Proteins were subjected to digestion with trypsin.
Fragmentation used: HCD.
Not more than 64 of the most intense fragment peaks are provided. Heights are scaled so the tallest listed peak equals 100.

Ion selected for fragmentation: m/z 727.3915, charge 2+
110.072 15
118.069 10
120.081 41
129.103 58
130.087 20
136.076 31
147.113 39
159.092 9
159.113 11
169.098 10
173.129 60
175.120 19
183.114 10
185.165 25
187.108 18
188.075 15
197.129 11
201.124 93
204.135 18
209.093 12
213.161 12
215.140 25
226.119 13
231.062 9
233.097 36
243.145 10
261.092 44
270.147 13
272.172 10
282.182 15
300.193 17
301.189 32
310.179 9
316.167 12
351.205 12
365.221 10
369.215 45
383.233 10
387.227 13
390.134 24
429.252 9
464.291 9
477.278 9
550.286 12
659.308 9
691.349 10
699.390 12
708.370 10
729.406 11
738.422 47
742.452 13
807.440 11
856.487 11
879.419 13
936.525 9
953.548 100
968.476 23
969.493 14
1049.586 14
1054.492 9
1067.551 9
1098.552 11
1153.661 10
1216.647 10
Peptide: NKLEGDVSFLFGK
Confidence: 98%
Chemical formula: C67H104N16O20; Explained intensity: 19%; Backbone bonds with an ion: 6 of 12; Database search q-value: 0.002
Matched peaks: 120.081 [F immonium], 129.103 [y1-H2O], 130.087 [y1-NH3], 147.113 [y1], 187.108 [y2-NH3], 204.135 [y2], 226.119 [b2-NH3], 243.145 [b2], 351.205 [y3], 464.291 [y4], 1098.552 [y10]
Probable co-eluting peptide: TVVSIPNGPSALAVK [z=2] - 201.124 [b2], 300.193 [b3], 387.227 [b4], 742.452 [y8], 856.487 [y9], 953.548 [y10], 1153.661 [y12]